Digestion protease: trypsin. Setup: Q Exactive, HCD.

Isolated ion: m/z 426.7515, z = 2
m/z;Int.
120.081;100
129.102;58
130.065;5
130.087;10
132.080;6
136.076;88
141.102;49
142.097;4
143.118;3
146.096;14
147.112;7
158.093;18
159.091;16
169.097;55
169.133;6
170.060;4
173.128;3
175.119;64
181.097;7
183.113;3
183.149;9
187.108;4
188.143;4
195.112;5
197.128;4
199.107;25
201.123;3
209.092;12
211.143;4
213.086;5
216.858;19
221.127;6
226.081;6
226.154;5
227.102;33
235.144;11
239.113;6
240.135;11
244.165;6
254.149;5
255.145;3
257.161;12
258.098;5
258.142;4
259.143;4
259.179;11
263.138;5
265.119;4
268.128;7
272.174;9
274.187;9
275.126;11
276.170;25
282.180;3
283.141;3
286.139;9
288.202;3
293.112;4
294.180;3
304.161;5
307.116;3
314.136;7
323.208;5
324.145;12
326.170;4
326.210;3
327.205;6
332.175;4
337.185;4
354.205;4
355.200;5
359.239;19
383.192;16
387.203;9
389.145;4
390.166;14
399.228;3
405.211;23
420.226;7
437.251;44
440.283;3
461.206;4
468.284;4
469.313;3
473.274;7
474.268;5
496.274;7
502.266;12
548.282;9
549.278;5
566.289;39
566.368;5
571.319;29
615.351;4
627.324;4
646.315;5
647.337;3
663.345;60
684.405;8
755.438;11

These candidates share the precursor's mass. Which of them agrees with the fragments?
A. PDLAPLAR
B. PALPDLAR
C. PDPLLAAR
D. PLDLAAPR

B, that is, PALPDLAR. A count of matched b and y ions gives 5 for A, 8 for B, 3 for C and 5 for D.

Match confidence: very strong, 98%
Peak assignments:
a2	141.102
y1-NH3	158.093
b2	169.097
y1	175.119
b3	282.180
internal LPD	326.170
y3	359.239
y4	474.268
y5	571.319
y6	684.405
y7	755.438